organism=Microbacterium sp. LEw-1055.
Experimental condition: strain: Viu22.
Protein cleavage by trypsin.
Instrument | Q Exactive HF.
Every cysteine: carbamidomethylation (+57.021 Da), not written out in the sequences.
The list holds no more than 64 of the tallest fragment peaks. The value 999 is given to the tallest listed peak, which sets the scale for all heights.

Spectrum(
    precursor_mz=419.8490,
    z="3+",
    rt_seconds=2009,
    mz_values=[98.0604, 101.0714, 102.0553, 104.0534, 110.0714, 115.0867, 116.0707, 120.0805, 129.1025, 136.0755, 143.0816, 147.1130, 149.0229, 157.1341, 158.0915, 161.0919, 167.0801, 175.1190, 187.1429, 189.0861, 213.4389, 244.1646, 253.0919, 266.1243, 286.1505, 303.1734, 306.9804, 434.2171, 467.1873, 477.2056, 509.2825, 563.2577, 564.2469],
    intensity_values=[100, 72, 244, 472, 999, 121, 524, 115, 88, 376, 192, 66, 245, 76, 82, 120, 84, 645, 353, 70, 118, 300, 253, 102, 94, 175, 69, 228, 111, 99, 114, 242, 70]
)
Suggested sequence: DVHDPMEMQR - confident
Explained intensity: 53%
Bond coverage: 6 of 9
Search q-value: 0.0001
Neutral mass: 1256.525 Da
Peak annotations: imm Q (101.0714), imm E (102.0553), imm M (104.0534), imm H (110.0714), y1-NH3 (158.0915), y1 (175.1190), int HD (253.0919), y2-NH3 (286.1505), y2 (303.1734), y3 (434.2171), b4 (467.1873), y4 (563.2577), b5 (564.2469)